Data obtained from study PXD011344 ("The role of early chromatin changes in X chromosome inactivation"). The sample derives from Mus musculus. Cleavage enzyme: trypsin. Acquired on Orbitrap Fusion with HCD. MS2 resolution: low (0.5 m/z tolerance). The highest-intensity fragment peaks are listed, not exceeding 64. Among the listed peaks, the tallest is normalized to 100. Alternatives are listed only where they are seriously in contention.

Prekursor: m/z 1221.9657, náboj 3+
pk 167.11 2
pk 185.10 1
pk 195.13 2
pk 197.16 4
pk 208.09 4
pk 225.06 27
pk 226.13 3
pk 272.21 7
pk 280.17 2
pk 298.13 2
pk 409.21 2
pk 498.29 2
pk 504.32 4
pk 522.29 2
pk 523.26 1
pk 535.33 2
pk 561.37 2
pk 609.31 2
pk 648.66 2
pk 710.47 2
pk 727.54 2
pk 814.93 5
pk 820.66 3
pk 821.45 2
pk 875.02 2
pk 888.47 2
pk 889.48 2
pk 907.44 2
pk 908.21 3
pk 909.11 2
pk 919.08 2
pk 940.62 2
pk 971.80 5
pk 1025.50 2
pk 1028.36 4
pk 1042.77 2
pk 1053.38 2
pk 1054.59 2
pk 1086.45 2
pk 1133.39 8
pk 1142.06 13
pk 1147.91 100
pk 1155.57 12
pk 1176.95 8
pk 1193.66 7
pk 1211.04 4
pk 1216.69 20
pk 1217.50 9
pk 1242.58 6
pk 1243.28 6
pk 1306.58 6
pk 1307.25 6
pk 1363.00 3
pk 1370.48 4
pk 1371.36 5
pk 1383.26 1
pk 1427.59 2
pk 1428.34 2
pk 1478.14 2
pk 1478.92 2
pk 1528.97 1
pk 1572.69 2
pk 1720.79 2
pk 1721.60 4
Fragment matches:
272.21,y2 +PR
971.80,y19^2
1028.36,y20^2 +I
1133.39,y22^2 +PI
1176.95,y23^2 +S
1242.58,y24^2 +M
1306.58,y25^2 +Q
1370.48,y26^2 +Q
1427.59,y27^2 +N
1720.79,y33^2
225.06,b2 +SH
504.32,b5-H2O
197.16,a2
Sequence: SHPSLSTTNQQMSPIIQSVGSTSSSPALLGIREPR
Est. probability: 99%
Mods: none | Theoretical neutral mass: 3662.8686 Da | Share of listed intensity explained: 25% | Species: Mus musculus | Observed mass: 3662.875 Da | Order not shown by the fragments: S1-H2, P3-T8, P14-I15, Q17-E33, P34-R35